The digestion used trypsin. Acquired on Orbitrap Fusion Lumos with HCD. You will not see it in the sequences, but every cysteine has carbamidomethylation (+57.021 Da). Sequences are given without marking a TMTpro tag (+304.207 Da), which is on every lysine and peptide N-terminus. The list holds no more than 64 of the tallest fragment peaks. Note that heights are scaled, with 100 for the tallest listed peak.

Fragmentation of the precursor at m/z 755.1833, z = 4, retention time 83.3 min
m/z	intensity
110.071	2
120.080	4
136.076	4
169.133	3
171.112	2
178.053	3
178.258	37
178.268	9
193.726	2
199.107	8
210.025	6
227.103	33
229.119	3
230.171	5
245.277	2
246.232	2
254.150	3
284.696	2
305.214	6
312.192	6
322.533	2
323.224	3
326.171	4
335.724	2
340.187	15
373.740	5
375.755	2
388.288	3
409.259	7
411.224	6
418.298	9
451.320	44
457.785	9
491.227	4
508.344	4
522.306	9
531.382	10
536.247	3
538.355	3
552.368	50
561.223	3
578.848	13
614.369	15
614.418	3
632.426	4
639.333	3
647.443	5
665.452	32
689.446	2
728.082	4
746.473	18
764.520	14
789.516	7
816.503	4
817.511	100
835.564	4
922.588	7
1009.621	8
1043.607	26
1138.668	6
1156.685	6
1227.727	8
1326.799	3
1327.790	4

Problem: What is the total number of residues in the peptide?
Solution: It has 25 residues.

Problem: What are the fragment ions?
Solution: y_1 +K (451.320) | y_2 +T (552.368) | y_3 +L (665.452) | y_4 +V (764.520) | y_5 +A (835.564) | y_6 +S (922.588) | y_7 +S (1009.621) | y_8 +E (1138.668) | b_1 +I (418.298) | b_2 +I (531.382) | b_3 +T (632.426) | b_4 +G (689.446) | b_5 +G (746.473) | b_6 +A (817.511) | b_8 +PE (1043.607) | b_9 +L (1156.685) | b_10 +A (1227.727) | b_11 +V (1326.799) | y_3-H2O (647.443) | b_3-H2O (614.418) | a_6 (789.516) | internal AV (171.112) | internal PE-CO (199.107) | internal PE (227.103) | internal VE (229.119) | internal GPV (254.150) | internal PVE (326.171) | internal PEL (340.187) | internal APEL (411.224) | internal PELAVE (639.333) | whole tag (305.214)

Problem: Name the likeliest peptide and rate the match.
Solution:
  IITGGAPELAVEGNGPVESSAVLTK (secure)

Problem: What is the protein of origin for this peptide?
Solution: Cleavage stimulation factor subunit 3 (Cstf3, Q99LI7), residues 658 to 682; the same sequence is also encoded elsewhere (other genes: 1).

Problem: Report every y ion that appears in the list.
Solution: y1, y2, y3, y4, y5, y6, y7 and y8.

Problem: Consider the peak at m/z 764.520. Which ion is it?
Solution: The peak at m/z 764.520 belongs to y_4, i.e. the last 4 residues (VLTK), charge 1+.

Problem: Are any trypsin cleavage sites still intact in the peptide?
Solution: No missed sites.